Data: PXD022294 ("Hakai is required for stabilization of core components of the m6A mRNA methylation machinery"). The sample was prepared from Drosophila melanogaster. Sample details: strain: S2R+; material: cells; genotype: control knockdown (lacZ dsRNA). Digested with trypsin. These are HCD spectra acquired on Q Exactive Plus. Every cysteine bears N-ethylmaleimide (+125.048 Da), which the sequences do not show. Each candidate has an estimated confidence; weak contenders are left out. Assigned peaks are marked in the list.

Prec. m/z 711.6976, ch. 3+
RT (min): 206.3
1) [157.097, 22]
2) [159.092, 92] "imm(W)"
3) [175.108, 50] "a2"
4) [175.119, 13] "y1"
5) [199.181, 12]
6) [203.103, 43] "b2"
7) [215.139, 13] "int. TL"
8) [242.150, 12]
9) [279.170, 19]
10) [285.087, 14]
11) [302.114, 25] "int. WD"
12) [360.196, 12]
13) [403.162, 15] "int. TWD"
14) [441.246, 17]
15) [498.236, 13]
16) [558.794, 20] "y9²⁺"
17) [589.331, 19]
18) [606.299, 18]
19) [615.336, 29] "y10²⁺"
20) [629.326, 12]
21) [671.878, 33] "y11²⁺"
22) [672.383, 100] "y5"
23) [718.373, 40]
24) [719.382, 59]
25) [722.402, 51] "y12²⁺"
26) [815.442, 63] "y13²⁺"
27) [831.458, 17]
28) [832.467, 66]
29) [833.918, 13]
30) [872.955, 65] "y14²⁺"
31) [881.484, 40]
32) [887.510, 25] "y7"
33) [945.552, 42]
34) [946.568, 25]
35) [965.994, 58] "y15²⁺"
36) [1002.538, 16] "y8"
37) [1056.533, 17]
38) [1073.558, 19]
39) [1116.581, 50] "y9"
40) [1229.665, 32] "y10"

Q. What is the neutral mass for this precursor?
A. Applying (m/z − 1.00728) × 3 yields 2132.071 Da.

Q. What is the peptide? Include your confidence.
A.
#1 TTWDWTLINDSKPIWTR: 0.99

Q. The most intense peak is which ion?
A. At m/z 672.383 the ion is y5, which denotes the last 5 residues (PIWTR), charge 1+.